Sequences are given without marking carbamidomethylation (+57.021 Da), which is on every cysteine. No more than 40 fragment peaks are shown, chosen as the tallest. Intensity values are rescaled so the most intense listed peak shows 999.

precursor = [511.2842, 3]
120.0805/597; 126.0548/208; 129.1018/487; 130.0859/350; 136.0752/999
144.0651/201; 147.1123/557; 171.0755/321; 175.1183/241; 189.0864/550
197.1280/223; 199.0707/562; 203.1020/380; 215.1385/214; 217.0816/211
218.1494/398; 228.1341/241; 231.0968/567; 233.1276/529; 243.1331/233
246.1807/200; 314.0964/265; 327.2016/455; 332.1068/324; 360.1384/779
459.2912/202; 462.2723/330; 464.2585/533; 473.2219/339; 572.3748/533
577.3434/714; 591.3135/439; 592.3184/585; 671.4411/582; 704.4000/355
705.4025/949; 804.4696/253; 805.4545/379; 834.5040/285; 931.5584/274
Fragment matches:
mz,ion
129.1018,y1-H2O
130.0859,y1-NH3
136.0752,Imm-Y
147.1123,y1
203.1020,a2
231.0968,b2
246.1807,y2
327.2016,internal VLN
360.1384,b3
459.2912,y4
473.2219,b4
572.3748,y5
671.4411,y6
834.5040,y7
931.5584,y8
Ranking: {"TEELQPYVLNVVK": "99%"}
Modifications: none | Chemical formula: C70H114N16O22 | Theoretical neutral mass: 1530.8294 Da | Error: +0.9 ppm | Explained intensity: 42% | Measured neutral mass: 1530.831 Da | Residues the ladder does not order: T1-E2, N10-V11
Further peaks fit a co-eluting peptide: DTDILAAFR (2+), giving y1 175.1183, b2 217.0816, b3 332.1068, y4 464.2585, y5 577.3434, y7 805.4545

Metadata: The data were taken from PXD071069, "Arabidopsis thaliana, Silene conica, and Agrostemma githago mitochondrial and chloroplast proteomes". Sample details: organism: Arabidopsis thaliana; strain: Col-0; material: purified chloroplasts from rosette leaves; time: about 9 weeks after sowing; medium: potting mix, short day (10 h light); extract: PreOmics iST lysis, S-trap tryptic digest. Digested with trypsin. Recorded with HCD fragmentation (instrument: Q Exactive HF).